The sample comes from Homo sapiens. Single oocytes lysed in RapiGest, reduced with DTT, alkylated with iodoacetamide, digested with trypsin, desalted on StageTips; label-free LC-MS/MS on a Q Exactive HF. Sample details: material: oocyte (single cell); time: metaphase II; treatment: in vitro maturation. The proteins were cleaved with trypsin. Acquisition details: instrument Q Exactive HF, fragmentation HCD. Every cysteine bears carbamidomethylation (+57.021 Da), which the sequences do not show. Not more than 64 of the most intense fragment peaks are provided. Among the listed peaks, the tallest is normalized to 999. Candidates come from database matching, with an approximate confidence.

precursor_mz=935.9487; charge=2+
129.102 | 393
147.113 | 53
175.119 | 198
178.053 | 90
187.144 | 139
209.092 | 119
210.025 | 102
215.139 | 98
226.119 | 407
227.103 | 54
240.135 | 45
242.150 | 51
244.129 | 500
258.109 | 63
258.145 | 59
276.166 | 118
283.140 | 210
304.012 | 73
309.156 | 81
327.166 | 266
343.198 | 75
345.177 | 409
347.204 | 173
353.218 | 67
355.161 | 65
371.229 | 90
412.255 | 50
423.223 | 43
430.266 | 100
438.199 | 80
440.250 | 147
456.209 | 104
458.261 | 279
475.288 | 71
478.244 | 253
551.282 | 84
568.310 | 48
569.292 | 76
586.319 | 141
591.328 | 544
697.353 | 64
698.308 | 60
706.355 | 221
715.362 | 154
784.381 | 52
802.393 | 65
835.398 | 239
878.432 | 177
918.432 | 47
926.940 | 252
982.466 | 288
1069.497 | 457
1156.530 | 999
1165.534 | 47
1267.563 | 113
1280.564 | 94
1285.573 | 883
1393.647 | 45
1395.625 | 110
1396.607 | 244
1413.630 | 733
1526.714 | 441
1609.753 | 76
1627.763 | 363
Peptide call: DKTLQESSFEDIMATR - firm, 99%
PTMs: none; Molecular formula: C78H127N21O30S; Theoretical neutral mass: 1869.8778 Da; Precursor error: +2.7 ppm; Bonds covered: 15 of 15; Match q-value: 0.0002; Neutral mass: 1869.883 Da
Peak annotations:
175.119 → y1
276.166 → y2
347.204 → y3
478.244 → y4
591.328 → y5
706.355 → y6
835.398 → y7
982.466 → y8
1069.497 → y9
1156.530 → y10
1285.573 → y11
1413.630 → y12
1526.714 → y13
1627.763 → y14
878.432 → y15²⁺
244.129 → b2
345.177 → b3
458.261 → b4
586.319 → b5
715.362 → b6
802.393 → b7
1165.534 → b10
1280.564 → b11
1393.647 → b12
1267.563 → y11-H2O
1395.625 → y12-H2O
1396.607 → y12-NH3
698.308 → y12-H2O²⁺
1609.753 → y14-H2O
226.119 → b2-H2O
227.103 → b2-NH3
327.166 → b3-H2O
440.250 → b4-H2O
568.310 → b5-H2O
569.292 → b5-NH3
697.353 → b6-H2O
784.381 → b7-H2O
430.266 → a4
926.940 → precursor-H2O²⁺
187.144 → int TL-CO
215.139 → int TL
242.150 → int LQ
258.109 → int QE
343.198 → int TLQ